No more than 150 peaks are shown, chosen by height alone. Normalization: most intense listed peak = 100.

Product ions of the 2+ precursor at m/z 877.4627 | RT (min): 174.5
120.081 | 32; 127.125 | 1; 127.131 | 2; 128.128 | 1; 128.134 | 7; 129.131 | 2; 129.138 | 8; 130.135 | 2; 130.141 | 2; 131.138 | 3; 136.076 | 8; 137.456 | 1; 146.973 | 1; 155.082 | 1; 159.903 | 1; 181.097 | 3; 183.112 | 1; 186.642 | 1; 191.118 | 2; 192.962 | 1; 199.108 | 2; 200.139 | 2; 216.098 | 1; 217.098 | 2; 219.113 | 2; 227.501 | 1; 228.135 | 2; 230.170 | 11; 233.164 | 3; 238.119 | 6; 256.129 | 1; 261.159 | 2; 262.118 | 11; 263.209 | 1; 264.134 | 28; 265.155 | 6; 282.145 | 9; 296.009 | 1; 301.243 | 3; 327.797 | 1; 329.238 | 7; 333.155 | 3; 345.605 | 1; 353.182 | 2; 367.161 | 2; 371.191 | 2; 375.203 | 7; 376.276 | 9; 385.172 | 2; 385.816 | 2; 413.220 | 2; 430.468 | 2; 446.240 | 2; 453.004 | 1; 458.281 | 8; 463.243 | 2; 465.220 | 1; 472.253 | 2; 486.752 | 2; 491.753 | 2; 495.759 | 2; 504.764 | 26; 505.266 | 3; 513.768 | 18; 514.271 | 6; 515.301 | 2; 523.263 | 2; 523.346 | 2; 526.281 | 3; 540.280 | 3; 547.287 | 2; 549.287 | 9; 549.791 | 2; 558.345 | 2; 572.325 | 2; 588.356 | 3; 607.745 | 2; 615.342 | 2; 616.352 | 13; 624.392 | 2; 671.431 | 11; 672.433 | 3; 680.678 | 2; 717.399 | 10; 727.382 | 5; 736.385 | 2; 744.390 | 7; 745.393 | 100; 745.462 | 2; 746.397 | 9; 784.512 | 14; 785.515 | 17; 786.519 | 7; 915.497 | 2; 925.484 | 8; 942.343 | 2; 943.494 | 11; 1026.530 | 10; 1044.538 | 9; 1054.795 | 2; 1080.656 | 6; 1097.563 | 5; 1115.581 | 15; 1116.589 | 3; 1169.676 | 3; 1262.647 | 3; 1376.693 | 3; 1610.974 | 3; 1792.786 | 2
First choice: [TMT6plex]-VEGTEPTTAFNLFV (99%)
Mods: a TMT 6/10/11-plex tag on the N-terminus
Explained intensity: 57%
Bonds covered: 11 of 13
Taxon: Homo sapiens
Precursor neutral mass: 1752.911 Da
Fragment matches: 120.081 -> immonium F, 127.125 -> tag reporter, 127.131 -> tag reporter, 128.128 -> tag reporter, 128.134 -> tag reporter, 129.131 -> tag reporter, 129.138 -> tag reporter, 130.135 -> tag reporter, 130.141 -> tag reporter, 131.138 -> tag reporter, 181.097 -> int(PT-18), 191.118 -> int(AF-28), 199.108 -> int(PT), 200.139 -> int(NL-28), 219.113 -> int(AF), 228.135 -> int(NL), 230.170 -> whole tag, 233.164 -> int(LF-28), 261.159 -> int(LF), 262.118 -> int(FN), 265.155 -> y2, 301.243 -> a1, 329.238 -> b1, 333.155 -> int(AFN), 371.191 -> int(PTTA), 375.203 -> int(FNL), 385.172 -> int(GTEP), 446.240 -> int(AFNL), 458.281 -> b2, 515.301 -> b3, 588.356 -> a4, 616.352 -> b4, 717.399 -> a5, 727.382 -> b5-18, 745.393 -> b5, 746.397 -> b5 isotope, 915.497 -> a7, 925.484 -> b7-18, 943.494 -> b7, 1026.530 -> b8-18, 1044.538 -> b8, 1097.563 -> b9-18, 1115.581 -> b9, 1116.589 -> b9 isotope, 1262.647 -> b10, 1376.693 -> b11

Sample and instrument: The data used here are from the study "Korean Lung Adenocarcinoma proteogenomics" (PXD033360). Sample organism: Homo sapiens. The sample: material: lung tissue; clinical group: never-smoker lung adenocarcinoma without EGFR or ALK alteration; extract: tryptic peptides, high-pH reversed-phase fraction, global proteome; fraction: 12. Proteins were subjected to digestion with trypsin. MS2 spectra: HCD, acquired on Q Exactive.